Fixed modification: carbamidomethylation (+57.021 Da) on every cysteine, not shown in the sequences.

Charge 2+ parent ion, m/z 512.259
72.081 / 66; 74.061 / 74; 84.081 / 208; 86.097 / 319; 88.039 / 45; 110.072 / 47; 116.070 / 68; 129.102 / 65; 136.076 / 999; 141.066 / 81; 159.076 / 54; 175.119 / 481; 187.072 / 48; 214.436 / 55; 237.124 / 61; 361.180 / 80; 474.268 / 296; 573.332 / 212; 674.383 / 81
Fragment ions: 175.119 y(1) +R, 361.180 y(3) +AD, 474.268 y(4) +I, 573.332 y(5) +V, 674.383 y(6) +T, 187.072 b(2) +AD, 159.076 a(2), 72.081 immonium V, 74.061 immonium T, 86.097 immonium L/I, 88.039 immonium D, 136.076 immonium Y
Ranked matches: {"ADYTVIADR": "99%"}
Mods: none
Calculated monoisotopic mass: 1022.5033 Da
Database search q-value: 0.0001
Observed mass: 1022.503 Da
Order taken from the database: A1-D2, A7-D8

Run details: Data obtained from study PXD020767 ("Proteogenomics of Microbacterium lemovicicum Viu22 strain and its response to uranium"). The origin of the sample is Microbacterium sp. LEw-1055. The sample: strain: Viu22. Digested with trypsin. Source instrument: Q Exactive HF.